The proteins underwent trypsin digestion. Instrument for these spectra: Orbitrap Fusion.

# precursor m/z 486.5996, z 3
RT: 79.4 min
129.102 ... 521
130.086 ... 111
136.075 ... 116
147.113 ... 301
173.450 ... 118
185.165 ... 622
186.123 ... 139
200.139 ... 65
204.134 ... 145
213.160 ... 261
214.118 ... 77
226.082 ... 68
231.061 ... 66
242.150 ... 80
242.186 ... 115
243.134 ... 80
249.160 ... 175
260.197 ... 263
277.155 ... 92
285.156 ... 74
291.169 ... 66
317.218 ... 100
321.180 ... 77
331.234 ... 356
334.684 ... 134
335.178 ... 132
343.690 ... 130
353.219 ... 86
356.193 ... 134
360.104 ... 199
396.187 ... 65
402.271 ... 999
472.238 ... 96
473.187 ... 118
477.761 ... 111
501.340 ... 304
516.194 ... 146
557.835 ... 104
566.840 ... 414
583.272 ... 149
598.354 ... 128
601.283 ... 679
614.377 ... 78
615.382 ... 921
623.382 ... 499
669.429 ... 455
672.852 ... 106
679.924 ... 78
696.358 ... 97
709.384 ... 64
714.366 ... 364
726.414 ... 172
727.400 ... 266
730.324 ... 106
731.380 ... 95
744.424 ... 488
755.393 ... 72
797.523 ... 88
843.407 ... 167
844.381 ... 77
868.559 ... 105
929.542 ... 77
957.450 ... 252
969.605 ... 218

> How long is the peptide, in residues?
A total of 13 residues.

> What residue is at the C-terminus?
Lysine, written K.

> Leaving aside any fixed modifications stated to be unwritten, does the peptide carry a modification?
The answer is no.

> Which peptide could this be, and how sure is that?
IKDDELENVAALK
Confidence: near certain, 99%

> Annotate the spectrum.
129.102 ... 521 y1-18
130.086 ... 111 y1-17
136.075 ... 116 ?
147.113 ... 301 y1
173.450 ... 118 ?
185.165 ... 622 ?
186.123 ... 139 internal-NV-28
200.139 ... 65 ?
204.134 ... 145 ?
213.160 ... 261 ?
214.118 ... 77 internal-NV
226.082 ... 68 ?
231.061 ... 66 internal-DD
242.150 ... 80 internal-VAA
242.186 ... 115 b2
243.134 ... 80 internal-EL
249.160 ... 175 ?
260.197 ... 263 y2
277.155 ... 92 ?
285.156 ... 74 internal-NVA
291.169 ... 66 ?
317.218 ... 100 ?
321.180 ... 77 ?
331.234 ... 356 y3
334.684 ... 134 ?
335.178 ... 132 ?
343.690 ... 130 ?
353.219 ... 86 ?
356.193 ... 134 internal-NVAA
360.104 ... 199 internal-DDE
396.187 ... 65 ?
402.271 ... 999 y4
472.238 ... 96 b4
473.187 ... 118 internal-DDEL
477.761 ... 111 ?
501.340 ... 304 y5
516.194 ... 146 ?
557.835 ... 104 ?
566.840 ... 414 ?
583.272 ... 149 b5-18
598.354 ... 128 y6-17
601.283 ... 679 b5
614.377 ... 78 ?
615.382 ... 921 y6
623.382 ... 499 ?
669.429 ... 455 ?
672.852 ... 106 y12^2
679.924 ... 78 ?
696.358 ... 97 b6-18
709.384 ... 64 ?
714.366 ... 364 b6
726.414 ... 172 y7-18
727.400 ... 266 y7-17
730.324 ... 106 ?
731.380 ... 95 ?
744.424 ... 488 y7
755.393 ... 72 ?
797.523 ... 88 ?
843.407 ... 167 b7
844.381 ... 77 ?
868.559 ... 105 ?
929.542 ... 77 ?
957.450 ... 252 b8
969.605 ... 218 ?
Further peaks fit a co-eluting peptide: VIIYTAKPGVVIGK/3 at m/z 486.64, with y2 (204.134); b2 (213.160); y3 (317.218); y7 (669.429); y8 (797.523); y9 (868.559); y10 (969.605)